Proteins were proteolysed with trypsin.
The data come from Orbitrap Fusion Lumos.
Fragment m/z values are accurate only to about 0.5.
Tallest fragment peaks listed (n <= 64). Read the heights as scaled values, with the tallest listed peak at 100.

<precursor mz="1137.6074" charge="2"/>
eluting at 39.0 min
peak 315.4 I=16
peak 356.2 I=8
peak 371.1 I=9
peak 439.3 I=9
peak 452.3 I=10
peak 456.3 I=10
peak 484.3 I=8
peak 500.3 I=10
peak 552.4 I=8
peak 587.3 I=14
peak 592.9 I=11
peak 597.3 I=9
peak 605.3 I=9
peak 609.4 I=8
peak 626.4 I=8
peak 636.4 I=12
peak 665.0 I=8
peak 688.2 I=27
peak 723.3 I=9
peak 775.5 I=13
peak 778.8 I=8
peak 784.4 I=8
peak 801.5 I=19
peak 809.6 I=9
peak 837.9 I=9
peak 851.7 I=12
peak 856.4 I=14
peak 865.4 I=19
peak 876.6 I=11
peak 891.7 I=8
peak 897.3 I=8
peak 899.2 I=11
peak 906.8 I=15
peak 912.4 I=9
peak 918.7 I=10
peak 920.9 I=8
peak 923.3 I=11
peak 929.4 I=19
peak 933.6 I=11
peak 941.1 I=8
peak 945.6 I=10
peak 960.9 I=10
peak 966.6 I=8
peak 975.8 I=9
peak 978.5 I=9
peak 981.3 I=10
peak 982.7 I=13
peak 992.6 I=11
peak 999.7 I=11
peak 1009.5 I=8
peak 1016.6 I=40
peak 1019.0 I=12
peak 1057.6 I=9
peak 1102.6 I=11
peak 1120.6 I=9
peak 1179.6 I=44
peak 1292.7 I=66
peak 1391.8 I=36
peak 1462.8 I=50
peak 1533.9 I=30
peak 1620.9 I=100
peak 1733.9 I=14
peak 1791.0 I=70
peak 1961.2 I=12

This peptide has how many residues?
Number of residues: 23.

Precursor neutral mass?
2273.200 Da, calculated as (m/z − 1.00728) × 2.

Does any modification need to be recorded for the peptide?
Modifications to report: none.

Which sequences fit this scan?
{"GQQGIGISAAVLYSQLTSGQPAK": "99%"}

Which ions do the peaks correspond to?
315.4: y_3
371.1: b_4
456.3: a_5
484.3: b_5
500.3: y_5
587.3: y_6
626.4: a_7
636.4: b_7-H2O
723.3: b_8-H2O
801.5: y_8
865.4: b_10-H2O
981.3: y_20++
982.7: b_11
1016.6: y_10
1179.6: y_11
1292.7: y_12
1391.8: y_13
1462.8: y_14
1533.9: y_15
1620.9: y_16
1733.9: y_17
1791.0: y_18
1961.2: y_20

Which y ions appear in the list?
y3, y5, y6, y8, y10, y11, y12, y13, y14, y15, y16, y17, y18 and y20.

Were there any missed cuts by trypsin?
The peptide contains none.